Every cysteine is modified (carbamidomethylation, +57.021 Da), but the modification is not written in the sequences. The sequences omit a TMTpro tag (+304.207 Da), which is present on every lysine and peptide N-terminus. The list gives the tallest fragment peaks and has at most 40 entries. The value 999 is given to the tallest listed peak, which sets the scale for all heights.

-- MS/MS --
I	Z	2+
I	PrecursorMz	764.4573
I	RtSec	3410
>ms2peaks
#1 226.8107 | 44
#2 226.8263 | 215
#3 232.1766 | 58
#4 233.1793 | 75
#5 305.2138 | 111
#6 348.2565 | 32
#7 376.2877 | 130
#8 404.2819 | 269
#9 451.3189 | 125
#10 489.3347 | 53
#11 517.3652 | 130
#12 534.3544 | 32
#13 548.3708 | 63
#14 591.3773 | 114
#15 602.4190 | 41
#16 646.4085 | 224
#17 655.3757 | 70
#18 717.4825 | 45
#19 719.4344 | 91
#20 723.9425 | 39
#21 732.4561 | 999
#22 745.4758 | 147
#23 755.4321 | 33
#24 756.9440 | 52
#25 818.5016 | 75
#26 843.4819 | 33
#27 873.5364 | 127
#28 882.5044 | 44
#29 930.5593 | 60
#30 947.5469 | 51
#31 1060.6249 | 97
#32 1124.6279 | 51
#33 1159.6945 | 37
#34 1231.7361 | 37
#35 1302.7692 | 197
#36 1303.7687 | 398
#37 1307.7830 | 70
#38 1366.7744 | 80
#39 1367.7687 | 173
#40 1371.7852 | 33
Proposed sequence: VLEVQGM(ox)K
Estimated probability: 0.99
Elemental formula: C55[13C]14H120N12[15N]4O19S
Matched intensity: 63%
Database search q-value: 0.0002
Neutral mass: 1526.900 Da
Residues whose order the peaks leave open: none
Annotated peaks: 305.2138 whole tag, 376.2877 a1, 404.2819 b1, 451.3189 y1, 517.3652 b2, 534.3544 y2-64, 591.3773 y3-64, 646.4085 b3, 655.3757 y3, 717.4825 a4, 719.4344 y4-64, 732.4561 precursor-64^2+, 745.4758 b4, 818.5016 y5-64, 873.5364 b5, 882.5044 y5, 930.5593 b6, 947.5469 y6-64, 1060.6249 y7-64, 1124.6279 y7

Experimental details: Cleavage enzyme: trypsin. MS instrument: Orbitrap Fusion Lumos.